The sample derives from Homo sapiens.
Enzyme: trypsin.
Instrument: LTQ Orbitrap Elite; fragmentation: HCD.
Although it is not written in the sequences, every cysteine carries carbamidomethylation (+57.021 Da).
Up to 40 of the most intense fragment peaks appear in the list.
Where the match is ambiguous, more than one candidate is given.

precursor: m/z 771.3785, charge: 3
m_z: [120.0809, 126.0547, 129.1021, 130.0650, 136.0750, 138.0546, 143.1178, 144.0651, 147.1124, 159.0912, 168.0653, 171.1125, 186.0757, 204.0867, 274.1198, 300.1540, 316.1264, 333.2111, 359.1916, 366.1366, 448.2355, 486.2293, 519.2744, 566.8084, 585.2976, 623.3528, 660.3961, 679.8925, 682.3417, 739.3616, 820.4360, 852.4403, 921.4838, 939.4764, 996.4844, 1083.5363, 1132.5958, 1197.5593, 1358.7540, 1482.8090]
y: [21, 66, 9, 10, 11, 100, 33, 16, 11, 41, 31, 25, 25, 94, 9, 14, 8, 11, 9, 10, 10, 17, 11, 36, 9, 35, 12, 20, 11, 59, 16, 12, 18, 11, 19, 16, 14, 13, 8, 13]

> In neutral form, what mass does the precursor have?
2311.114 Da, where the mass equals 3 times (m/z − 1.00728).

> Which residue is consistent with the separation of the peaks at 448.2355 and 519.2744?
The observed gap, 71.0389, agrees with the residue mass of alanine (A), 71.0371.

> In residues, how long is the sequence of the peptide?
22 amino acid residues.

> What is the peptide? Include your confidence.
GLEWVSGISWNSGSIGYADSVK
Certainty: 0.99
Alternative assignments: nothing close

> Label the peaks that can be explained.
129.1021 (y1-H2O); 136.0750 (Imm-Y); 143.1178 (a2); 147.1124 (y1); 159.0912 (Imm-W); 171.1125 (b2); 300.1540 (b3); 333.2111 (y3); 448.2355 (y4); 486.2293 (b4); 519.2744 (y5); 585.2976 (b5); 682.3417 (y6); 739.3616 (y7); 852.4403 (y8); 921.4838 (y9-H2O); 939.4764 (y9); 996.4844 (y10); 1083.5363 (y11); 1197.5593 (y12)

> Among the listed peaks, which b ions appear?
b2, b3, b4 and b5.

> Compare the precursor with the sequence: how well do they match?
The mass error is +0.7 ppm, as the calculated m/z is 771.3780.

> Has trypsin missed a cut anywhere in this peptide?
No missed sites.

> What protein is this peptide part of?
Immunoglobulin heavy variable 3-9 (IGHV3-9, P01782), residues 63 to 84.